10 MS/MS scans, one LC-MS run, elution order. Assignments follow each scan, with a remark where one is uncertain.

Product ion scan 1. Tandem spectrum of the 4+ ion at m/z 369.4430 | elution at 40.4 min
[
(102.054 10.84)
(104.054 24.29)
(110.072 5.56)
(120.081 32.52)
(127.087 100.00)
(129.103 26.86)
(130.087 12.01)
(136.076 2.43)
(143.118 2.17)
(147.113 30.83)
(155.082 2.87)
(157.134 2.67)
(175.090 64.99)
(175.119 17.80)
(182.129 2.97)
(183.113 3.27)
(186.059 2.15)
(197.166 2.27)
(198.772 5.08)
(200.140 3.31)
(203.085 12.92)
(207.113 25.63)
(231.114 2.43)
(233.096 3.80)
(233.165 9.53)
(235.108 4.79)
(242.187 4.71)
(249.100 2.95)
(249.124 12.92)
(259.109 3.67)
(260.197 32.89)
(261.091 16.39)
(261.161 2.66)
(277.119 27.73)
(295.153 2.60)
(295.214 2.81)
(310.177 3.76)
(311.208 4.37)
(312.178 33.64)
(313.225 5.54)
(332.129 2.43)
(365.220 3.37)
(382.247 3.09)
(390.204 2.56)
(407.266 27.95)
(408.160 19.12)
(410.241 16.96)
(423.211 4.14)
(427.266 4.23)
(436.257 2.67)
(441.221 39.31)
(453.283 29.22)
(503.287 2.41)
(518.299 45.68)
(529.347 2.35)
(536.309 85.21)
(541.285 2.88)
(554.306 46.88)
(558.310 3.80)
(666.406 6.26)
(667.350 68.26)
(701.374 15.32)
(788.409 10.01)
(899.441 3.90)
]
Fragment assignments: none made
Candidates: no confident match
Precursor neutral mass: 1473.743 Da

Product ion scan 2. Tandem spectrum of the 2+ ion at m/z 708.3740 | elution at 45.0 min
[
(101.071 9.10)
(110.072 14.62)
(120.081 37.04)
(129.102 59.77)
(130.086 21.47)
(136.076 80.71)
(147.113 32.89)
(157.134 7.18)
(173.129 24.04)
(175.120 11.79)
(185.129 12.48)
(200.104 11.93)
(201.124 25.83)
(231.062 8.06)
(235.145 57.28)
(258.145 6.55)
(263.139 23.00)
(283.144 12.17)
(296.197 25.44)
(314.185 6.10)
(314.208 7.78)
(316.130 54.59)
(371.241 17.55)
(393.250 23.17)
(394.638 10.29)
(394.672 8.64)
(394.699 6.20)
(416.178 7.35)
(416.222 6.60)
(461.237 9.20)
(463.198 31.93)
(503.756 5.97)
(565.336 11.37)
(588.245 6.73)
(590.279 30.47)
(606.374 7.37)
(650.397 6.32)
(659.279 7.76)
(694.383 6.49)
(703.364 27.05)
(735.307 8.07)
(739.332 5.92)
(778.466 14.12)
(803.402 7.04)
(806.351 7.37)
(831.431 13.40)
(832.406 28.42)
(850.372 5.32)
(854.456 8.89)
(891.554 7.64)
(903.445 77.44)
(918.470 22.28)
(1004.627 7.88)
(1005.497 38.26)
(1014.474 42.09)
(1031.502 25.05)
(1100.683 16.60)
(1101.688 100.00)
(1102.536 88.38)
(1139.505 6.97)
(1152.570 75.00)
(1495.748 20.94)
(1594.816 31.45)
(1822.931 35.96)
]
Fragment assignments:
ion	m/z
y(1) +K	147.113
y(4) +NAE	461.237
y(5) +E	590.279
y(6) +I	703.364
y(7) +E	832.406
y(8) +A	903.445
y(9) +Q	1031.502
y(10) +A	1102.536
b(2) +LS	201.124
b(3) +I	314.208
y(1)-H2O	129.102
y(1)-NH3	130.086
y(2)-H2O	258.145
y(9)-NH3	1014.474
b(3)-H2O	296.197
a(2)	173.129
immonium Q	101.071
Candidates:
* LSIAQAEIENAEK, almost certain
Formula: C60H102N16O23
Monoisotopic mass: 1414.7304 Da
Precursor neutral mass: 1414.733 Da

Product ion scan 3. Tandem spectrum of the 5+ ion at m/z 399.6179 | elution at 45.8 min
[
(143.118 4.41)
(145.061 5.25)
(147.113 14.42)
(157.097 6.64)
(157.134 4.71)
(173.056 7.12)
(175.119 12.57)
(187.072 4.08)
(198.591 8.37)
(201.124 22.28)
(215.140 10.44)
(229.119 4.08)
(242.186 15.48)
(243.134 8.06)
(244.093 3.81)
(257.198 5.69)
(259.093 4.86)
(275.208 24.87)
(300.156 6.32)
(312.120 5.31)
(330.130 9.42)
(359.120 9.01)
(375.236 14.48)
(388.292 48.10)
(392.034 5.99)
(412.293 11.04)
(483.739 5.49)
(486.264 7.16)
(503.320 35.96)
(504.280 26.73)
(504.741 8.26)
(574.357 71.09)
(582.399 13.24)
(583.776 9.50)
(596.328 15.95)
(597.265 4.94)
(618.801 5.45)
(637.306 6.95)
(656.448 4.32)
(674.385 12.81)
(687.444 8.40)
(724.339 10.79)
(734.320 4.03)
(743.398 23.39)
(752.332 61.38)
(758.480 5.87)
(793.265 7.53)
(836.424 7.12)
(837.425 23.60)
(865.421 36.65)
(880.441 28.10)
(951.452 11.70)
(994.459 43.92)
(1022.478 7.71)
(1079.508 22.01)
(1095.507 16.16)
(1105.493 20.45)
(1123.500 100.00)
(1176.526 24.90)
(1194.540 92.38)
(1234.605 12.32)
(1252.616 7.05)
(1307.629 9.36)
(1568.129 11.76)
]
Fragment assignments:
ion	m/z
y(1) +K	147.113
y(2) +K	275.208
y(3) +L	388.292
y(4) +D	503.320
y(5) +A	574.357
y(6) +I	687.444
y(7) +A	758.480
b(2) +IN(deam)	229.119
b(8)	865.421
b(11)^2+ +IEE	618.801
b(12) +A	1307.629
y(2)-H2O	257.198
a(2)	201.124
a(8)	837.425
internal N(deam)GA	244.093
internal IAD	300.156
internal EEA-H2O	312.120
internal EEA	330.130
internal N(deam)GAD	359.120
Candidates:
* IN(deam)GADKQHIEEAIADLKK, almost certain
Formula: C86H144N24O30
Monoisotopic mass: 1993.0480 Da
Precursor neutral mass: 1993.053 Da

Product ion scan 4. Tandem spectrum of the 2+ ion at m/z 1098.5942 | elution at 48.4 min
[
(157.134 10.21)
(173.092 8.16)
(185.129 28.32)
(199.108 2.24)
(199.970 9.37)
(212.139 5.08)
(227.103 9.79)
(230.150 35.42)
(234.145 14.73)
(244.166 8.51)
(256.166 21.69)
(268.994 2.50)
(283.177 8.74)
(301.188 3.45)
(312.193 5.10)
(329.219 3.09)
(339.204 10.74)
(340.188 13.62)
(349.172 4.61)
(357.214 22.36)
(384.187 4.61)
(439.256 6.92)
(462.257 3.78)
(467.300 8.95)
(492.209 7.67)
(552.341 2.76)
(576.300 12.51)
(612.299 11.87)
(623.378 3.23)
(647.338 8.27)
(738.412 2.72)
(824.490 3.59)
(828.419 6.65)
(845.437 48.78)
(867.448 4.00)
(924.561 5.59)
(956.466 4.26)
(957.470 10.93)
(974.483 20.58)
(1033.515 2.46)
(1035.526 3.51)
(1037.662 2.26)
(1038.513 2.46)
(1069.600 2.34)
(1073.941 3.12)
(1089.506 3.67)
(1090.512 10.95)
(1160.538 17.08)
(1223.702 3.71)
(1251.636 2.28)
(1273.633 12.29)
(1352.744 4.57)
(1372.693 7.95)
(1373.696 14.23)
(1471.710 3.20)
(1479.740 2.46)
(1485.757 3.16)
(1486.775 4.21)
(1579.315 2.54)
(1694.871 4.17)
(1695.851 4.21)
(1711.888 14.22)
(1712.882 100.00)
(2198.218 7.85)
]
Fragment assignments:
ion	m/z
y(2) +SK	234.145
y(3) +D	349.172
y(4) +L	462.257
y(5) +N	576.300
y(6) +A	647.338
y(8) +PT	845.437
y(9) +E	974.483
y(10) +D	1089.506
y(11) +A	1160.538
y(12) +L	1273.633
y(13) +V	1372.693
b(2) +AL	185.129
b(8)	824.490
y(8)-NH3	828.419
y(9)-H2O	956.466
a(2)	157.134
internal PTAN	384.187
internal PTANLD	612.299
Candidates:
* ALETKPALVLADEPTANLDSK, more likely than not
Precursor neutral mass: 2195.174 Da

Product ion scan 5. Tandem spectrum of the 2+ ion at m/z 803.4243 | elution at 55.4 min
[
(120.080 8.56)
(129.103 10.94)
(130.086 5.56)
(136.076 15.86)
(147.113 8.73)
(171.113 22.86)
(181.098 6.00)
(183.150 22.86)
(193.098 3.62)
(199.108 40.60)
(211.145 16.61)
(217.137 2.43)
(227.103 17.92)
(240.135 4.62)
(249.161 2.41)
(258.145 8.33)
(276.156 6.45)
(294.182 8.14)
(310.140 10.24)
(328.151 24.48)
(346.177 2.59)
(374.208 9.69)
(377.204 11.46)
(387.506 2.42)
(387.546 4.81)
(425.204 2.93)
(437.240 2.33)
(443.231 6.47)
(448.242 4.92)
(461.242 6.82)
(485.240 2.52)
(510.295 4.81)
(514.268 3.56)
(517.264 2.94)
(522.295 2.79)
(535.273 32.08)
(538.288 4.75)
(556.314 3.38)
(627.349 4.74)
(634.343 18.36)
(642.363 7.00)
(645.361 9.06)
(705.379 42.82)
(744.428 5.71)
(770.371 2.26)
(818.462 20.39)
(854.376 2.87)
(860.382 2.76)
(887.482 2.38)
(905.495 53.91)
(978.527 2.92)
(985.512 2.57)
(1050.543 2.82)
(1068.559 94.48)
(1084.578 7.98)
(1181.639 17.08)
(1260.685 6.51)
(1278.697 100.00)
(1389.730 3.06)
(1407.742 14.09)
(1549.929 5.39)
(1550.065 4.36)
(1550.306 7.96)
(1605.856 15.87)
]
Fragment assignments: none made
Candidates: none found
Precursor neutral mass: 1604.834 Da

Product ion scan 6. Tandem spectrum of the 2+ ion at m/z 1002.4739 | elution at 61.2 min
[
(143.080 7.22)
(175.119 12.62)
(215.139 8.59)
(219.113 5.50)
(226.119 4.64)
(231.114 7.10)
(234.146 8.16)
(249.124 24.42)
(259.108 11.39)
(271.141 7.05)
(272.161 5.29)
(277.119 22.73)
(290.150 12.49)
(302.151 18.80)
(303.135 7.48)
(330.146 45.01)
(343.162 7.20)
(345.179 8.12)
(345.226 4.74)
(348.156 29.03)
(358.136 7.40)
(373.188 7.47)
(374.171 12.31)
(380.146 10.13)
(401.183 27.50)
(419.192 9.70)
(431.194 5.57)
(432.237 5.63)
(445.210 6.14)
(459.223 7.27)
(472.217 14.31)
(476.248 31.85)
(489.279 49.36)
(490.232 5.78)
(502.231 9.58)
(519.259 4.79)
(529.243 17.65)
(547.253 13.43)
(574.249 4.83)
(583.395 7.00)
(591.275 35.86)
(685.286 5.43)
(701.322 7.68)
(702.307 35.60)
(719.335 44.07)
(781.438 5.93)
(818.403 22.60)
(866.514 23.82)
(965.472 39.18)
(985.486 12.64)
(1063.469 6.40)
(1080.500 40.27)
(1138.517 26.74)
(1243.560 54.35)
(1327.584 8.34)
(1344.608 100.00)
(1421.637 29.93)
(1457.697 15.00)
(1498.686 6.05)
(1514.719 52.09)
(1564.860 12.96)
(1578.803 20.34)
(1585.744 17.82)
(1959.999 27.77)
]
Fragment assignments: none made
Candidates: no confident match
Precursor neutral mass: 2002.933 Da

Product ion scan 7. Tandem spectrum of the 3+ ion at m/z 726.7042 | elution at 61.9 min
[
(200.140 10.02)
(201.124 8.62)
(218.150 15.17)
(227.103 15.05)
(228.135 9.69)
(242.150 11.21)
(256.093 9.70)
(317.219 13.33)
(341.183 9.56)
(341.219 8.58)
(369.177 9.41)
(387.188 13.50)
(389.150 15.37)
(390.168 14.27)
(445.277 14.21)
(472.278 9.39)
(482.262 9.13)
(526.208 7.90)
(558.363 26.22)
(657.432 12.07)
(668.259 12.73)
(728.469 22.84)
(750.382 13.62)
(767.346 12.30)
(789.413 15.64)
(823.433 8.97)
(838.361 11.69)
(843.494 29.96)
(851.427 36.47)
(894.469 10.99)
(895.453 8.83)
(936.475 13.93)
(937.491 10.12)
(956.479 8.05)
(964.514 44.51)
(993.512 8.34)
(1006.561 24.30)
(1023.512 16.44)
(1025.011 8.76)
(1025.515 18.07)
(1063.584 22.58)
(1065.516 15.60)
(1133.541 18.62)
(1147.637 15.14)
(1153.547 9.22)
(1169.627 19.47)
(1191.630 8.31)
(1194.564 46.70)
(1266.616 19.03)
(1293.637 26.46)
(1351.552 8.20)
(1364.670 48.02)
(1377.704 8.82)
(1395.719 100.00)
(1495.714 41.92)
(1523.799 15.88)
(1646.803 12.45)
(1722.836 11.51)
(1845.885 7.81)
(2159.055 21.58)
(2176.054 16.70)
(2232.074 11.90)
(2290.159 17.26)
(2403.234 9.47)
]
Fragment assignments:
ion	m/z
y(6)	789.413
y(7) +F	936.475
y(8) +E	1065.516
y(9) +E	1194.564
y(10) +V	1293.637
y(11) +A	1364.670
y(12) +M	1495.714
y(14) +NL	1722.836
b(3) +ALG	242.150
Candidates:
* ALGNVNLMAVEEFEEVKER via the M+1 peak, almost certain
Formula: C94H153N25O32S
Monoisotopic mass: 2176.0834 Da
Precursor neutral mass: 2177.091 Da (M+1 peak)

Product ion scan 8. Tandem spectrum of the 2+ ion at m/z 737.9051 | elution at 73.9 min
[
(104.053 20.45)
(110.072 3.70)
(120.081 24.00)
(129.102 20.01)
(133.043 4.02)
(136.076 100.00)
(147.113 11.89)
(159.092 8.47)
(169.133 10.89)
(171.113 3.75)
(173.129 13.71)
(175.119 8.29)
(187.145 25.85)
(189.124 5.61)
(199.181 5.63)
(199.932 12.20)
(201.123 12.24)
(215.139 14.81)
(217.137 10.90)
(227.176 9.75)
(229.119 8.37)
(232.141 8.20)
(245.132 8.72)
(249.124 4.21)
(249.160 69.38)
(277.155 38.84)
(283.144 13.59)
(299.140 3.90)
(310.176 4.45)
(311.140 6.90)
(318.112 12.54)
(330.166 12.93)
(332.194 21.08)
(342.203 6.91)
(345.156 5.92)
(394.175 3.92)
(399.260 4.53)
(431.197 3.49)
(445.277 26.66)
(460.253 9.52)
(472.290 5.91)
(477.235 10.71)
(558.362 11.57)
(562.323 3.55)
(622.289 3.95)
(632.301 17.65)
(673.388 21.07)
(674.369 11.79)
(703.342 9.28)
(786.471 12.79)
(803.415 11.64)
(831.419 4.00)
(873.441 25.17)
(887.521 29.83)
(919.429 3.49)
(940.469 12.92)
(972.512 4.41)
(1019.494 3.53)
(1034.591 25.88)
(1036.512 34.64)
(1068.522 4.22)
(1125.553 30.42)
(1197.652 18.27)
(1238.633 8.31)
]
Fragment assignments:
ion	m/z
y(1) +K	147.113
y(3) +GQ	332.194
y(4) +L	445.277
y(5) +I	558.362
y(6) +D	673.388
y(7) +I	786.471
y(8) +T	887.521
y(9) +F	1034.591
y(10) +Y	1197.652
b(2) +LY	277.155
y(1)-H2O	129.102
a(2)	249.160
internal LG	171.113
internal TI-CO	187.145
internal IL-CO	199.181
internal ID-CO	201.123
internal TI	215.139
internal IL	227.176
internal ID	229.119
internal FT	249.124
internal YF-CO	283.144
internal YF	311.140
internal TID	330.166
internal IDI	342.203
internal FTID	477.235
immonium F	120.081
immonium Y	136.076
Candidates:
* LYYFTIDILGQK via the M+1 peak, almost certain
Formula: C72H108N14O19
Monoisotopic mass: 1472.7915 Da
Precursor neutral mass: 1473.796 Da (M+1 peak)

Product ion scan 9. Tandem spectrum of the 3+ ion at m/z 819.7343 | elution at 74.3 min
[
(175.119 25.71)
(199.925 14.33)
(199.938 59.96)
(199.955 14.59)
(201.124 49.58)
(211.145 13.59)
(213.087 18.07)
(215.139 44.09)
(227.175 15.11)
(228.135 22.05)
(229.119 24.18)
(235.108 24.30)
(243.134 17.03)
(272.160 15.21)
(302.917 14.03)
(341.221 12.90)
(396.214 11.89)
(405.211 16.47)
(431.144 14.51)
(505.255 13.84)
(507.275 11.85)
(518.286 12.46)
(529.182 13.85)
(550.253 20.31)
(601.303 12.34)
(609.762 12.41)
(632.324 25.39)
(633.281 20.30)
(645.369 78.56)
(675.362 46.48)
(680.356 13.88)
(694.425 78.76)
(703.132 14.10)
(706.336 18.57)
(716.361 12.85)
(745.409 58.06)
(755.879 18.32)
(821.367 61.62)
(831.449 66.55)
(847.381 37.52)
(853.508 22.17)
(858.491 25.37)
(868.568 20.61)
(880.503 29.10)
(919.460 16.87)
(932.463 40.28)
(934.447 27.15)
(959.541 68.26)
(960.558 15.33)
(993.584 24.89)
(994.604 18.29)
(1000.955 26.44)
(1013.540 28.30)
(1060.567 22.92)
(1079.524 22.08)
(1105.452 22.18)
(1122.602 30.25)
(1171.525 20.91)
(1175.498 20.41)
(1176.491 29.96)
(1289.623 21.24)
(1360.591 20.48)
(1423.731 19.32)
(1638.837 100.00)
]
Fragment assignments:
ion	m/z
y(4)	518.286
y(5) +N	632.324
y(6) +L	745.409
y(7) +I	858.491
y(8) +T	959.541
y(9) +Y	1122.602
b(3) +FKE	405.211
b(6) +PDV	716.361
b(9) +YEY	1171.525
Candidates:
* FKEPDVYEYYYTILNIEEK via the M+1 peak, almost certain
Formula: C117H166N22O36
Monoisotopic mass: 2455.1835 Da
Precursor neutral mass: 2456.181 Da (M+1 peak)

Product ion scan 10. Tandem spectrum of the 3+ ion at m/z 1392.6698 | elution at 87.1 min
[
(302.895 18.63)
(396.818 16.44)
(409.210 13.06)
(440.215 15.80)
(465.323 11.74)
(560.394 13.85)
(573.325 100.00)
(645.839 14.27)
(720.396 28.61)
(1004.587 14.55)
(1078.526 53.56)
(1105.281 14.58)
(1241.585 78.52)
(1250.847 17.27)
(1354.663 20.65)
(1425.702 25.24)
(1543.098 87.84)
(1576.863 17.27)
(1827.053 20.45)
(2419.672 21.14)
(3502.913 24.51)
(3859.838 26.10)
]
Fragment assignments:
ion	m/z
y(5)	573.325
y(6) +F	720.396
y(9) +GWD	1078.526
y(10) +Y	1241.585
y(11) +L	1354.663
y(12) +A	1425.702
y(7)-H2O^2+	409.210
internal PGGVE	440.215
Candidates:
* EMGEVFSNDGIIGSSSILTNSPGGVETAALYGWDFPEVTK via the M+1 peak, about even
Precursor neutral mass: 4174.988 Da (M+1 peak)

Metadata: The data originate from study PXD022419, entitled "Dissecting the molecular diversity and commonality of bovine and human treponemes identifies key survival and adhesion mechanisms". Sample conditions: organism: Treponema phagedenis; material: cell pellet. Proteins were digested with trypsin. Note that the instrument was Q Exactive.